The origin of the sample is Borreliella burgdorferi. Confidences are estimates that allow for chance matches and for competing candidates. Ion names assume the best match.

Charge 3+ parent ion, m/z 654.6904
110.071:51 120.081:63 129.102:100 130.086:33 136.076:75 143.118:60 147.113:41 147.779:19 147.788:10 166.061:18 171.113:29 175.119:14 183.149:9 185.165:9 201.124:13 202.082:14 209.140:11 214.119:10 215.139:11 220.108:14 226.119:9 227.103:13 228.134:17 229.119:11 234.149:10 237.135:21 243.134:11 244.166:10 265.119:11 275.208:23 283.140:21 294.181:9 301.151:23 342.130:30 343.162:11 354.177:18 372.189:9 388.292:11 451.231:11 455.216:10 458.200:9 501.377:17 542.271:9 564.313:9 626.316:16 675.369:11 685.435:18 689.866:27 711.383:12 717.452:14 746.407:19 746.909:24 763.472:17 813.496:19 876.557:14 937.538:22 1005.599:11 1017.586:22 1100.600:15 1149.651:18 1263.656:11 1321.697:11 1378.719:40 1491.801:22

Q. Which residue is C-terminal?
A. Lysine, symbol K.

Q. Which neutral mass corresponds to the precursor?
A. With 1.00728 as the proton mass, (m/z − 1.00728) × 3 = 1961.049 Da.

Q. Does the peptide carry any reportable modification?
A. Reportable modification: yes; deamidation on N15.

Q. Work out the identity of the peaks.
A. y1 (147.113), y2 (275.208), y3 (388.292), y4 (501.377), y6 (763.472), y7 (876.557), y8 (1005.599), y10 (1149.651), y12 (1321.697), y13 (1378.719), y13²⁺ (689.866), y14 (1491.801), y14²⁺ (746.407), b2 (171.113), b4 (372.189), y1-H2O (129.102), y1-NH3 (130.086), b4-H2O (354.177), a2 (143.118), internal LGG (228.134), internal VNS-H2O (283.140), internal VNS (301.151), internal LGGD (343.162), imm(F) (120.081), y14²⁺ isotope (746.909)

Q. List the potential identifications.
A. {"AVNSVLGGDGSELFN[Deamidated]LLKK": "99%"}

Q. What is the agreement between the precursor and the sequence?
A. We calculate m/z 654.6896, so the error is +1.2 ppm.

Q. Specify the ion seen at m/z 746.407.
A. m/z 746.407 is assigned as y14²⁺, that is, the last 14 residues (LGGDGSELFNLLKK), charge 2+.

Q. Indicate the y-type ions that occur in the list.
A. y1, y2, y3, y4, y6, y7, y8, y10, y12, y13 and y14.

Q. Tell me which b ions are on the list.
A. b2 and b4.